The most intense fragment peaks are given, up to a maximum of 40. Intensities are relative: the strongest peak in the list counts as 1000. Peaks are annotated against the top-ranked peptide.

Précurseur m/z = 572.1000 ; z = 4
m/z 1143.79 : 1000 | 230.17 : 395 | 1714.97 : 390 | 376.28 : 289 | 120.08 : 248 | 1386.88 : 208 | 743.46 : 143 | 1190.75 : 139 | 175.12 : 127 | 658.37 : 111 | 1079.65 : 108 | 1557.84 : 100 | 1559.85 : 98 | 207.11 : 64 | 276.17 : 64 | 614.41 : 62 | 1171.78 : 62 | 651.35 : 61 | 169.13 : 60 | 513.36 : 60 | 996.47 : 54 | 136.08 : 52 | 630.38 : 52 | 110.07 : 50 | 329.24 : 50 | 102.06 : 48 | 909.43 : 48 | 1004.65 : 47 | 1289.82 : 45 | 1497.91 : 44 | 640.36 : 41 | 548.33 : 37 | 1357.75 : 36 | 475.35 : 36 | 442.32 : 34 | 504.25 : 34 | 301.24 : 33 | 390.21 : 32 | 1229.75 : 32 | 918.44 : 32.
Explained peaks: 376.28 y1 +K(tmt), 548.33 y3 +GD, 1004.65 y5 +K(tmt)V, 1190.75 y7 +SV, 1289.82 y8 +V, 1386.88 y9 +P, 743.46 y15+++, 658.37 b5, 1497.91 y10-NH3, 640.36 b5-H2O, 630.38 a5, 102.06 imm(E), 230.17 whole tag
Call: GK(tmt)GGEIQPVSVK(tmt)VGDK(tmt)
Confidence: 99%
Chemical formula: C93[13C]12H180N23[15N]3O29
Precursor error: -0.6 ppm
Explained intensity: 35%
Protein match: 10 kDa heat shock protein, mitochondrial (HSPE1, P61604)
Location: 55-70
Species: Homo sapiens
Neutral mass: 2284.371 Da

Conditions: The material is from Homo sapiens. Sample conditions: strain: iPSC line with NKX2-1 GFP and SFTPC tdTomato reporters; material: iPSC-derived alveolar epithelial type 2 cells; genotype: doxycycline-inducible KRAS G12D in AAVS1; extract: whole proteome; tmt mix: doxycycline vs vehicle. Proteolytic enzyme: trypsin. For these measurements the instrument was Q Exactive HF-X. Multiply charged fragments may be listed at their singly charged m/z, since the data were charge-deconvoluted.